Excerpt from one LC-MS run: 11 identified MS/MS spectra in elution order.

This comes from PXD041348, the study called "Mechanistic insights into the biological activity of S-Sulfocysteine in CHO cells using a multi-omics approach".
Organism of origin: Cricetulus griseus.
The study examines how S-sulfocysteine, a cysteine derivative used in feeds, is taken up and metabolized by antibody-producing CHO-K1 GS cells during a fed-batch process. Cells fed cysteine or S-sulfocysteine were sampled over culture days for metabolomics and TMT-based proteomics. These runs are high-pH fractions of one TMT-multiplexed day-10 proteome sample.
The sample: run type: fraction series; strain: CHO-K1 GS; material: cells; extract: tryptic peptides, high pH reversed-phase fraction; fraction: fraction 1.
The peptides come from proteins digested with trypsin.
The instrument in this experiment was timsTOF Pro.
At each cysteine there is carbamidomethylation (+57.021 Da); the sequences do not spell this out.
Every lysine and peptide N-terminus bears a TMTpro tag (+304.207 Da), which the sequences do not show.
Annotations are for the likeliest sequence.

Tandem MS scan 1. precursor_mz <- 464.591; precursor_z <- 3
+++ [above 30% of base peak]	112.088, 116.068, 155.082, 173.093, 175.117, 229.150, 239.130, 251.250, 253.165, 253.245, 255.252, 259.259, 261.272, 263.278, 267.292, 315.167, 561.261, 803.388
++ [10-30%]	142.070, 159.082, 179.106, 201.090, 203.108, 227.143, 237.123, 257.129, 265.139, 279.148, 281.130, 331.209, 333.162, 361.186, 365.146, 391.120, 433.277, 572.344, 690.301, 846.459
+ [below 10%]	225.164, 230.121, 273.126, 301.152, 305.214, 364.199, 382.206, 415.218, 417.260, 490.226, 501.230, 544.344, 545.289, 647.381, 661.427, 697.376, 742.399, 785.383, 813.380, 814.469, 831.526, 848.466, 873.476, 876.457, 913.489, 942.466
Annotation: 175.117 is y1, 361.186 is y3, 490.226 is y4, 561.261 is y5, 281.130 is y5++, 690.301 is y6, 803.388 is y7, 433.277 is b1, 785.383 is y7-H2O, 942.466 is y8-NH3, 572.344 is b2-NH3, 814.469 is b4-NH3, 112.088 is imm(R-NH3), 305.214 is whole tag
Best match: QRLEAEADR
Confidence: fairly confident
Matched intensity: 18%

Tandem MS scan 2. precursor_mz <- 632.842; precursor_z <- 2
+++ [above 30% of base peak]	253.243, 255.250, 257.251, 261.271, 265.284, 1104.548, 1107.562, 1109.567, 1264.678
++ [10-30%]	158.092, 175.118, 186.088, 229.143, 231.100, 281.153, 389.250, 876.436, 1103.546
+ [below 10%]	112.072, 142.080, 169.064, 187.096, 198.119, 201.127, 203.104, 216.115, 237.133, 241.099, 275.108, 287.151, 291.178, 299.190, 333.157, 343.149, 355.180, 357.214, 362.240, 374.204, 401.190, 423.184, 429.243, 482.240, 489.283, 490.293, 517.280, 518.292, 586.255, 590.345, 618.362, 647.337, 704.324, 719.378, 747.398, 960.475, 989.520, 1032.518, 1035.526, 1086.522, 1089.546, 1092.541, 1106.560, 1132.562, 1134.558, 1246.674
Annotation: 175.118 is y1, 389.250 is y3, 518.292 is y4, 647.337 is y5, 362.240 is b1, 490.293 is b2, 747.398 is b4, 876.436 is b5, 989.520 is b6, 158.092 is y1-NH3, 1264.678 is precursor
Best match: GQQEELTR
Confidence: fairly confident
Matched intensity: 17%

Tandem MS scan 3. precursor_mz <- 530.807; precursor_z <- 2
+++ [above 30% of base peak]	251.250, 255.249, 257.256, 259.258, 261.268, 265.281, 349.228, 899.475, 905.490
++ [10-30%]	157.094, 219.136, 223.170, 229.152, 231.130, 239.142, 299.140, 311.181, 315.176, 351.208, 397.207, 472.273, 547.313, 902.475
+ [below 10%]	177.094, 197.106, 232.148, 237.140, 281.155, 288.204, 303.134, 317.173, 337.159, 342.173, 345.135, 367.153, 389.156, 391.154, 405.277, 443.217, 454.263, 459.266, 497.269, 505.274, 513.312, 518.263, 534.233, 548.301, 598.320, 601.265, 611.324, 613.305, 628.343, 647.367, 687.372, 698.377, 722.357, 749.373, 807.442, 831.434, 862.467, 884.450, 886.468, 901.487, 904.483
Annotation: 288.204 is y2, 628.343 is y5, 547.313 is b3, 497.269 is y4-NH3, 611.324 is y5-NH3, 405.277 is a2
Best match: GANPELR
Confidence: fairly confident
Matched intensity: 4%

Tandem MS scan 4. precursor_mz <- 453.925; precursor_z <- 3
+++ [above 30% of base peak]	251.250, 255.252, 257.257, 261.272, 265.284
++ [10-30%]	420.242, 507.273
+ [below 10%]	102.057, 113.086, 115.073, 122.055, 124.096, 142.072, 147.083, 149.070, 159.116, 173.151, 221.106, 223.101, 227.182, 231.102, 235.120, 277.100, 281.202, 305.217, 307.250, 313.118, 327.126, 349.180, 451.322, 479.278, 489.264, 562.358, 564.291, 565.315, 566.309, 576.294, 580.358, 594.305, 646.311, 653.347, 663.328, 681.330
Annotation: 451.322 is y1, 580.358 is y2, 420.242 is b1, 507.273 is b2, 594.305 is b3, 681.330 is b4, 562.358 is y2-H2O, 489.264 is b2-H2O, 576.294 is b3-H2O, 663.328 is b4-H2O, 479.278 is a2, 566.309 is a3, 305.217 is whole tag
Best match: DSSSVEK
Confidence: fairly confident
Matched intensity: 14%

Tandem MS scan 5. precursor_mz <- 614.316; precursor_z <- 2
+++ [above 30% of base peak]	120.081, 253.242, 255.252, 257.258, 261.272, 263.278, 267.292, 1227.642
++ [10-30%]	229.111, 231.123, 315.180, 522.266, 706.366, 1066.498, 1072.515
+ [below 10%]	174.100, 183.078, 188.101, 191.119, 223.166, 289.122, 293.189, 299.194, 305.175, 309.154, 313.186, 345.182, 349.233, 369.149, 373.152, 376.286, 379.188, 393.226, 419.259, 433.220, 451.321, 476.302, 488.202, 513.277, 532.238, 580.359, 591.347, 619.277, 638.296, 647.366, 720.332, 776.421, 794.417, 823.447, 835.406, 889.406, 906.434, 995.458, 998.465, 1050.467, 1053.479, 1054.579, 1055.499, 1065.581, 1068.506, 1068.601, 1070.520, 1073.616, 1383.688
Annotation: 393.226 is y3, 522.266 is y4, 419.259 is b1, 591.347 is b3, 706.366 is b4, 835.406 is b5, 906.434 is b6, 619.277 is y5-H2O, 889.406 is b6-NH3, 120.081 is imm(F)
Best match: NTADEAFR
Confidence: fairly confident
Matched intensity: 10%

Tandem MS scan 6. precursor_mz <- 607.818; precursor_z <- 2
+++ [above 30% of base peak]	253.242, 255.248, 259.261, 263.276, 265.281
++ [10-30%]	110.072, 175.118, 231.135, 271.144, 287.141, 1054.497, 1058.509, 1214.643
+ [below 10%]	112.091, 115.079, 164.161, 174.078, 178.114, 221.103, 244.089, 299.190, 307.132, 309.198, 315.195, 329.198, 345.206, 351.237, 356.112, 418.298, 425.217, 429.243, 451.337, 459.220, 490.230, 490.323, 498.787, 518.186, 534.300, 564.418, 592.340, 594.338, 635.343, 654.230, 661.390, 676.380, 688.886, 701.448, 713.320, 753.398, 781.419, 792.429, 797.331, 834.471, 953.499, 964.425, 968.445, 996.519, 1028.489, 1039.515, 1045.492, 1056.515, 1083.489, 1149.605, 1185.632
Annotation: 175.118 is y1, 425.217 is y3, 797.331 is y6, 418.298 is b1, 661.390 is b3, 953.499 is b5, 1214.643 is precursor
Best match: IDQEYSR
Confidence: fairly confident
Matched intensity: 8%

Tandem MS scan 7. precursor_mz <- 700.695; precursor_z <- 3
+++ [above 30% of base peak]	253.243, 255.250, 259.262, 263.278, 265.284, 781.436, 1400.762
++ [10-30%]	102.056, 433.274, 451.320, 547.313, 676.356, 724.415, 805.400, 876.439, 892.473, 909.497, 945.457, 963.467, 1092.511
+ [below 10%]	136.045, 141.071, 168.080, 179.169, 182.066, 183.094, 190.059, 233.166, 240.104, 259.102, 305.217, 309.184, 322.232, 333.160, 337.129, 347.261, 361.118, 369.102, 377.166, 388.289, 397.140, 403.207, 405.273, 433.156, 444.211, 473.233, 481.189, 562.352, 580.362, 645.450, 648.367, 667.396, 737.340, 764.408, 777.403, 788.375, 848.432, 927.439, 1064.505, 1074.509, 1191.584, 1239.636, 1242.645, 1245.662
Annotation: 451.320 is y1, 580.362 is y2, 667.396 is y3, 724.415 is y4, 781.436 is y5, 909.497 is y6, 433.274 is b1, 547.313 is b2, 676.356 is b3, 805.400 is b4, 876.439 is b5, 963.467 is b6, 1092.511 is b7, 1191.584 is b8, 562.352 is y2-H2O, 764.408 is y5-NH3, 892.473 is y6-NH3, 788.375 is b4-NH3, 945.457 is b6-H2O, 1074.509 is b7-H2O, 405.273 is a1, 648.367 is a3, 777.403 is a4, 444.211 is internal-SEVQ, 102.056 is imm(E)
Best match: QNEEASEVQGGSEK
Confidence: confident
Matched intensity: 33%

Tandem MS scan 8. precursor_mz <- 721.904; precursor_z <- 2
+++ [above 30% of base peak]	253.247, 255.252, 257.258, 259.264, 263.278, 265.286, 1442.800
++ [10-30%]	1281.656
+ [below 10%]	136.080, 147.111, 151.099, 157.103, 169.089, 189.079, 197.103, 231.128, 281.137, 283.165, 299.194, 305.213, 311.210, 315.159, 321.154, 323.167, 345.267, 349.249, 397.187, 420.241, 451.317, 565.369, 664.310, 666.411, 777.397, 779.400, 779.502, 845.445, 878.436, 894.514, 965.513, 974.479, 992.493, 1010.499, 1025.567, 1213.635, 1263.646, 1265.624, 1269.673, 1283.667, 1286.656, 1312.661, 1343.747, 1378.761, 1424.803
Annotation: 451.317 is y1, 565.369 is y2, 666.411 is y3, 779.502 is y4, 894.514 is y5, 420.241 is b1, 664.310 is b3, 777.397 is b4, 878.436 is b5, 992.493 is b6, 974.479 is b6-H2O, 1442.800 is precursor, 305.213 is whole tag
Best match: DEDLTNK
Confidence: fairly confident
Matched intensity: 21%
From protein: IKBKB interacting protein (Ikbip, G3I2N0)

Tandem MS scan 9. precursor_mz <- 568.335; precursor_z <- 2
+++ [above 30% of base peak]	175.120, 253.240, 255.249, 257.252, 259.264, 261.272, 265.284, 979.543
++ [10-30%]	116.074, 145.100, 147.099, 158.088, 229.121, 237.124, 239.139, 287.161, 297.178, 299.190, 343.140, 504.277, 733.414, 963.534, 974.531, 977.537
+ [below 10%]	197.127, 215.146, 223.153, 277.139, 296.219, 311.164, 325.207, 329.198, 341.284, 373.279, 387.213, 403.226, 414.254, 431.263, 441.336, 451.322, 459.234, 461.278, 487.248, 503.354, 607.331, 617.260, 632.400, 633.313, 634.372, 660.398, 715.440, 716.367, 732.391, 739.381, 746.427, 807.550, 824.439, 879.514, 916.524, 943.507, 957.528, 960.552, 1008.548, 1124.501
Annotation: 175.120 is y1, 403.226 is y3, 504.277 is y4, 633.313 is y5, 732.391 is y6, 503.354 is b2, 632.400 is b3, 487.248 is y4-NH3, 715.440 is b4-H2O
Best match: VVETLDR
Confidence: fairly confident
Matched intensity: 7%

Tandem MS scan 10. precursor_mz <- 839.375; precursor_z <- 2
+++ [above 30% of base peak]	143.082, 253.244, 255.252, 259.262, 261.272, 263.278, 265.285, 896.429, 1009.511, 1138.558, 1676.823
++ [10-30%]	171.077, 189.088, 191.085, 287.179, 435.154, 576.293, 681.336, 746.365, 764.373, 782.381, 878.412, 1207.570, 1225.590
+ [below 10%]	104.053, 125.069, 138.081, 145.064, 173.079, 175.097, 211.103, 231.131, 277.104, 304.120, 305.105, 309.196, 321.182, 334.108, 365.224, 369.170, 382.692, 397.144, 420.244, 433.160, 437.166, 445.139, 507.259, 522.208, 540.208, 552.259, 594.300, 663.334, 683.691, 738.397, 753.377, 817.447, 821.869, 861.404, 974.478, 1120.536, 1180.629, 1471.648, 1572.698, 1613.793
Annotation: 420.244 is b1, 594.300 is b3, 681.336 is b4, 782.381 is b5, 896.429 is b6, 1009.511 is b7, 1138.558 is b8, 1225.590 is b9, 1471.648 is b11, 1572.698 is b12, 189.088 is y2-H2O, 304.120 is y3-H2O, 435.154 is y4-H2O, 576.293 is b3-H2O, 663.334 is b4-H2O, 764.373 is b5-H2O, 878.412 is b6-H2O, 1120.536 is b8-H2O, 1207.570 is b9-H2O, 334.108 is internal-SMD, 104.053 is imm(M)
Best match: DSSSTNLESMDTS
Confidence: confident
Matched intensity: 36%

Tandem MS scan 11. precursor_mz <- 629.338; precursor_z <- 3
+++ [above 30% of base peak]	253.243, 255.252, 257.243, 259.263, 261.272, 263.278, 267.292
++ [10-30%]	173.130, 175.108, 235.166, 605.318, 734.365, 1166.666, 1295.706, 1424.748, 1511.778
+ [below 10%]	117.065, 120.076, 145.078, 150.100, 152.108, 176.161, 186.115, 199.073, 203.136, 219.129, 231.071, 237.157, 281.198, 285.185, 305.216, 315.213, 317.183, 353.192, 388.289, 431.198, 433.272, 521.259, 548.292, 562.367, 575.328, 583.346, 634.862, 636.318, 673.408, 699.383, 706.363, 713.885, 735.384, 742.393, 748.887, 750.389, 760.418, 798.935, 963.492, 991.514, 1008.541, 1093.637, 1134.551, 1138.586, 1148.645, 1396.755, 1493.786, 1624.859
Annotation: 175.108 is y2, 433.272 is b1, 548.292 is b2, 605.318 is b3, 734.365 is b4, 1166.666 is b5, 1295.706 is b6, 1424.748 is b7, 1511.778 is b8, 1624.859 is b9, 1148.645 is b5-H2O, 575.328 is b5-NH3++, 1493.786 is b8-H2O, 706.363 is a4, 1396.755 is a7, 305.216 is whole tag
Best match: QDGEKEESLSGV
Confidence: confident
Matched intensity: 18%
From protein: High-mobility group nucleosome binding domain 5 (Hmgn5, G3I1P6)